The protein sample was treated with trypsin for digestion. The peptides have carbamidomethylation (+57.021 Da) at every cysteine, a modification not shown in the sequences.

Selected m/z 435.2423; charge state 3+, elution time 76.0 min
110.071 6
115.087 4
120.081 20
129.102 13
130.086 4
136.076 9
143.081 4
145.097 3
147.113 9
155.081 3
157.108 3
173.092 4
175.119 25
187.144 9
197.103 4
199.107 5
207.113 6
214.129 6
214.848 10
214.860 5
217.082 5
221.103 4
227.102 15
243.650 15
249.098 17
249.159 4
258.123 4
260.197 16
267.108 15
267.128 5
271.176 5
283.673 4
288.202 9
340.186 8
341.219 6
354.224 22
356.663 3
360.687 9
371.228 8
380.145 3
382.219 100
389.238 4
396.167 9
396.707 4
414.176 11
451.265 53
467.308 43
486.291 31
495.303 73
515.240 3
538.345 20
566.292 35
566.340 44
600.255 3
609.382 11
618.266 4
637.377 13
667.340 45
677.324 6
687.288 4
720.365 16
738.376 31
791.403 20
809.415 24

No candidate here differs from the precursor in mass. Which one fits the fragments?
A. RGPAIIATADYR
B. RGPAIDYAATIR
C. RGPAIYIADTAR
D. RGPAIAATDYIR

Best fit: D

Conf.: near certain, 99%
Assigned peaks:
115.087	AA-CO internal
136.076	immonium Y
143.081	AA internal
145.097	AT-CO internal
155.081	GP internal
157.108	y1-H2O
173.092	AT internal
175.119	y1
197.103	b2-NH3
214.129	b2
217.082	TD internal
271.176	y2-NH3
283.673	b6++
288.202	y2
354.224	a4
360.687	y6-H2O++
380.145	TDY internal
382.219	b4
451.265	y3
467.308	a5
495.303	b5
538.345	a6
566.292	y4
566.340	b6
609.382	a7
637.377	b7
667.340	y5
720.365	y6-H2O
738.376	y6
791.403	y7-H2O
809.415	y7